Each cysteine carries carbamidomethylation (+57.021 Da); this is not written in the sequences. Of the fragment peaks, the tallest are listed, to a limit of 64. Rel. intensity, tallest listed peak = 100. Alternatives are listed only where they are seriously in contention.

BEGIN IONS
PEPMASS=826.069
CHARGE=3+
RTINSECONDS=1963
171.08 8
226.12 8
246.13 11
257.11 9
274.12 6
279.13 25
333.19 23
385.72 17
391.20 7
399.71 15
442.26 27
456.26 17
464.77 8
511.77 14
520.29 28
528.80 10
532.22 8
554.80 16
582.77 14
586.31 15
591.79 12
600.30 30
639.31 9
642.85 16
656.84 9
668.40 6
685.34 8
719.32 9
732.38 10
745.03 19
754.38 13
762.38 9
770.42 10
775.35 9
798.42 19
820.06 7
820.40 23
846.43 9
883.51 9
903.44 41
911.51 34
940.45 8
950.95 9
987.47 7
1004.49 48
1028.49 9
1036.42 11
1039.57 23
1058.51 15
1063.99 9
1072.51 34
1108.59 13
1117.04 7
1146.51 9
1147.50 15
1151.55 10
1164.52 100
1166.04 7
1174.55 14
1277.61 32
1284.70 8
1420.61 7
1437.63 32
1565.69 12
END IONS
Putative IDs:
  KDNRGNLLQCICTGNGRGEWK	99%
Formula: C101H166N36O33S2; Calculated monoisotopic mass: 2475.1859 Da; Bond coverage: 13 of 20; Organism: Homo sapiens; Measured neutral mass: 2475.185 Da; Order not shown by the fragments: N3-N6, G16-E19, W20-K21
Fragment annotation: 171.08 = b(3)-NH3^2+, 226.12 = b(2)-H2O, 246.13 = int. CI-CO, 274.12 = int. CI, 333.19 = y(2), 391.20 = b(7)-NH3^2+, 399.71 = b(7)^2+, 456.26 = b(8)^2+, 511.77 = b(9)-NH3^2+, 520.29 = b(9)^2+, 582.77 = y(10)^2+, 591.79 = b(10)-NH3^2+, 600.30 = b(10)^2+, 639.31 = y(11)^2+, 656.84 = b(11)^2+, 685.34 = b(6), 719.32 = y(12)^2+, 732.38 = y(6), 745.03 = y(19)^3+, 770.42 = a(7), 798.42 = b(7), 820.06 = precursor-H2O^3+, 820.40 = precursor-NH3^3+, 846.43 = y(7), 883.51 = a(8), 903.44 = y(8), 911.51 = b(8), 987.47 = y(9)-NH3, 1004.49 = y(9), 1039.57 = b(9), 1063.99 = b(19)-NH3^2+, 1072.51 = b(19)^2+, 1117.04 = y(19)^2+, 1146.51 = y(10)-H2O, 1147.50 = y(10)-NH3, 1164.52 = y(10), 1166.04 = y(20)-NH3^2+, 1174.55 = y(20)^2+, 1277.61 = y(11), 1420.61 = y(12)-NH3, 1437.63 = y(12), 1565.69 = y(13)

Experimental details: The sample analysed here came from Homo sapiens. enzyme=trypsin. The method of fragmentation was HCD.